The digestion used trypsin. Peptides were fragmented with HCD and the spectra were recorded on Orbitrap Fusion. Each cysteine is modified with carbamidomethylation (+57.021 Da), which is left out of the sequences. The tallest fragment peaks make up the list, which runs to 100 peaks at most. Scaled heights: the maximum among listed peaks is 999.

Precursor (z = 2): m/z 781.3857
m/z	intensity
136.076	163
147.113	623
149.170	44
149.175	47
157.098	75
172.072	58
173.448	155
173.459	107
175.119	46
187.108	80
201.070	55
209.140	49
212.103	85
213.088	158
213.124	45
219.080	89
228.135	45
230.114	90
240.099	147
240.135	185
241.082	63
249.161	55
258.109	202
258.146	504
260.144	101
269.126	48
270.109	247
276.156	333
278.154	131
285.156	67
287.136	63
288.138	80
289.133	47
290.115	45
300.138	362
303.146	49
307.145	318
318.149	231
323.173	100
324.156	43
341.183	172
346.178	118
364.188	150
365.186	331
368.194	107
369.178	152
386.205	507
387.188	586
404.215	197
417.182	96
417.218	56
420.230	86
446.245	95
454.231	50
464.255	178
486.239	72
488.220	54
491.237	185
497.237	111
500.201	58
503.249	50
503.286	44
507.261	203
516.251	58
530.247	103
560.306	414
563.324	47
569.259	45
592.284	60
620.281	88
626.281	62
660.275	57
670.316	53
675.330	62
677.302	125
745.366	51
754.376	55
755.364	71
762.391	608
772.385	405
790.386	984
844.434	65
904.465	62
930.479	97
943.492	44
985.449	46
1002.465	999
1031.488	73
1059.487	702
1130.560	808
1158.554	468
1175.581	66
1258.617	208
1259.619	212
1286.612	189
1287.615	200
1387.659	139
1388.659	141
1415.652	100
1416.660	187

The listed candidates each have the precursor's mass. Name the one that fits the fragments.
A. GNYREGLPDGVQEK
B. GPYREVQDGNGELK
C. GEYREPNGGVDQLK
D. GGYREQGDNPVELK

Candidate A. Matched fragment ions of the b and y series: 18 for A, 5 for B, 6 for C and 2 for D.

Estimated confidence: 99%
What each peak is: 147.11 is y1 | 276.16 is y2 | 404.22 is y3 | 503.29 is y4 | 560.31 is y5 | 675.33 is y6 | 772.39 is y7 | 172.07 is b2 | 491.24 is b4 | 620.28 is b5 | 677.30 is b6 | 790.39 is b7 | 1002.47 is b9 | 1059.49 is b10 | 530.25 is b10++ | 1158.55 is b11 | 1286.61 is b12 | 1415.65 is b13 | 258.15 is y2-H2O | 386.21 is y3-H2O | 387.19 is y3-NH3 | 754.38 is y7-H2O | 755.36 is y7-NH3 | 660.28 is b6-NH3 | 985.45 is b9-NH3 | 307.15 is a3 | 592.28 is a5 | 762.39 is a7 | 1031.49 is a10 | 1130.56 is a11 | 1258.62 is a12 | 1387.66 is a13 | 157.10 is internal-GV | 213.09 is internal-PD | 228.14 is internal-VQ | 230.11 is internal-QE-CO | 240.10 is internal-QE-H2O | 258.11 is internal-QE | 270.11 is internal-PDG | 285.16 is internal-GVQ | 369.18 is internal-PDGV | 497.24 is internal-PDGVQ | 626.28 is internal-PDGVQE | 136.08 is Y immonium | 1259.62 is a12 M+1 | 1287.62 is b12 M+1 | 1388.66 is a13 M+1